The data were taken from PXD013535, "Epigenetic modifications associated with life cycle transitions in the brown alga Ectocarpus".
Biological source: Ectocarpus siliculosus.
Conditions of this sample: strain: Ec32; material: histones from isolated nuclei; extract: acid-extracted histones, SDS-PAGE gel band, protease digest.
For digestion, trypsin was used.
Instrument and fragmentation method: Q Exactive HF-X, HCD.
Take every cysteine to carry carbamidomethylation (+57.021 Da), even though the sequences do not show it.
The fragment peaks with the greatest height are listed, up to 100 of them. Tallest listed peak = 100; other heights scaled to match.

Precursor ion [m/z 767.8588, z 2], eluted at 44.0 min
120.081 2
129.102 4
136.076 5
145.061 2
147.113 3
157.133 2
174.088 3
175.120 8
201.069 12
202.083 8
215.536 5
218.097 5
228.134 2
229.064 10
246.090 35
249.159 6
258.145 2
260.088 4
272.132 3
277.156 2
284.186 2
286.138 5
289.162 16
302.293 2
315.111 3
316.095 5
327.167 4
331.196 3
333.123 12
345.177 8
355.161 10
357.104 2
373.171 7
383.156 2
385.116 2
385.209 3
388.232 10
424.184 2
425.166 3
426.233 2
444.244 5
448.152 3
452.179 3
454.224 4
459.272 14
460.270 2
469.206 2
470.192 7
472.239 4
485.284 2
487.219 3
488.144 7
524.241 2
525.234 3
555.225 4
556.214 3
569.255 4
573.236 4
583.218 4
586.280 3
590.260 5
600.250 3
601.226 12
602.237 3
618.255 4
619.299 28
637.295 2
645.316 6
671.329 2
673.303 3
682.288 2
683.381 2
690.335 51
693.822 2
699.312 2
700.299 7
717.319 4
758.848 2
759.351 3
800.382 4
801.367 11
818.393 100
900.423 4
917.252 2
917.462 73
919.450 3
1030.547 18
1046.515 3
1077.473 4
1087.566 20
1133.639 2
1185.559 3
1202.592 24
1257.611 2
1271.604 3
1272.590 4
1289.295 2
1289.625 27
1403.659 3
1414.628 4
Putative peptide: MNSN(+0.98)GLVQACAVNR (confidence 99%)
Modifications: deamidation on N4 | Theoretical neutral mass: 1533.7028 Da | Error: +0.2 ppm | Share of listed intensity explained: 75% | Protein: Voltage dependent anion channel (VDAC, D8LG27) | Protein positions: 278-291 | Protein's organism: Ectocarpus siliculosus
What each peak is: 175.120 y1+ | 289.162 y2+ | 388.232 y3+ | 459.272 y4+ | 619.299 y5+ | 690.335 y6+ | 818.393 y7+ | 917.462 y8+ | 1030.547 y9+ | 1087.566 y10+ | 1202.592 y11+ | 1289.625 y12+ | 645.316 y12++ | 1403.659 y13+ | 246.090 b2+ | 333.123 b3+ | 448.152 b4+ | 618.255 b6+ | 717.319 b7+ | 272.132 y2-NH3+ | 673.303 y6-NH3+ | 801.367 y7-NH3+ | 1185.559 y11-NH3+ | 1271.604 y12-H2O+ | 1272.590 y12-NH3+ | 693.822 y13-NH3++ | 229.064 b2-NH3+ | 315.111 b3-H2O+ | 316.095 b3-NH3+ | 488.144 b5-NH3+ | 600.250 b6-H2O+ | 601.226 b6-NH3+ | 699.312 b7-H2O+ | 700.299 b7-NH3+ | 218.097 a2+ | 590.260 a6+ | 758.848 precursor-H2O++ | 759.351 precursor-NH3++ | 174.088 internal NS-CO | 202.083 internal NS | 228.134 internal VQ | 260.088 internal SN(+0.98)G | 286.138 internal N(+0.98)GL | 373.171 internal SN(+0.98)GL | 385.209 internal N(+0.98)GLV